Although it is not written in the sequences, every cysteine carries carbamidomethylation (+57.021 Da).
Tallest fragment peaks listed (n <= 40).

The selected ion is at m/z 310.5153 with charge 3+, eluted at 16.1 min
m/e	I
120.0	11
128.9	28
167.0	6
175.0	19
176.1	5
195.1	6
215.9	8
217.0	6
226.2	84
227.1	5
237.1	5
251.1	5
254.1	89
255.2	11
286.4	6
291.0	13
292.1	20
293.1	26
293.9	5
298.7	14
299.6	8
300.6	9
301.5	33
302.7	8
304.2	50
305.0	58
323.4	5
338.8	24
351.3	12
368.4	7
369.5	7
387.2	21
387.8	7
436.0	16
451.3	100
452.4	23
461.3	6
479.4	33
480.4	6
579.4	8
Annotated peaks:
ion	m/z
F immonium	120.0
y1+	175.0
a2+ or y3++	226.2
b2-NH3+	237.1
b2+	254.1
y2+	304.2
a3+	323.4
y5++	338.8
b3+	351.3
y6++	387.2
y3+	451.3
y3+ isotope	452.4
b4-H2O+	461.3
b4+	479.4
b4+ isotope	480.4
y4+	579.4
Interpretation: RPPKFER (0.99)
Elemental formula: C42H68N14O10
Bonds covered: 6 of 6
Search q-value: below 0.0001
Protein's organism: Homo sapiens
Observed mass: 928.524 Da
Order not fixed by the main ion series: none

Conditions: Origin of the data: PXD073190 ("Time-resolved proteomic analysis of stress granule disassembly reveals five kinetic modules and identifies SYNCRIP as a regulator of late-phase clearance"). Species of origin: Homo sapiens. The sample was digested using trypsin. Measured on LTQ Orbitrap (CID). Fragment m/z values are accurate only to about 0.5.